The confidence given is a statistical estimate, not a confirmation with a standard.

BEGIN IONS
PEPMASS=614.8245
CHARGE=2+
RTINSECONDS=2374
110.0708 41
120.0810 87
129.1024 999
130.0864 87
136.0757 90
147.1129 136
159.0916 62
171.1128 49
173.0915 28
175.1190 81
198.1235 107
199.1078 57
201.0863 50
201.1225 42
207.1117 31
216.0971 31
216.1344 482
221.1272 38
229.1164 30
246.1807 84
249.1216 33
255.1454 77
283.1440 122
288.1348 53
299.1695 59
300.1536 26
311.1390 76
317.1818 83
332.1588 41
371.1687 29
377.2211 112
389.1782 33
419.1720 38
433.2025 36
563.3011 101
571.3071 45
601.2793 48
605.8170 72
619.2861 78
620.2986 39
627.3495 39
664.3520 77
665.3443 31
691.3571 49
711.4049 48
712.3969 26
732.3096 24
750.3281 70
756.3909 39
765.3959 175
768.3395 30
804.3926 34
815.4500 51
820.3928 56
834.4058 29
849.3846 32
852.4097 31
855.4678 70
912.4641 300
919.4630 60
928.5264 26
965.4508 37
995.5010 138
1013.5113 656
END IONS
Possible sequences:
- SKTFTTWMVK, confident, 99%
Modified residues: none
Calculated monoisotopic mass: 1227.6322 Da
Share of listed intensity explained: 70%
Assignments:
mz,ion
147.1129,y1
246.1807,y2
377.2211,y3
563.3011,y4
664.3520,y5
765.3959,y6
912.4641,y7
1013.5113,y8
571.3071,y9^2+
216.1344,b2
317.1818,b3
129.1024,y1-H2O
130.0864,y1-NH3
995.5010,y8-H2O
198.1235,b2-H2O
199.1078,b2-NH3
299.1695,b3-H2O
300.1536,b3-NH3
834.4058,b7-H2O
965.4508,b8-H2O
605.8170,p-H2O^2+
221.1272,TF-CO internal
249.1216,TF internal
288.1348,TW internal
419.1720,TWM internal
120.0810,Imm-F
159.0916,Imm-W

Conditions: Sample: Homo sapiens. Enzyme used for proteolysis: trypsin. Peptide fragmentation: HCD.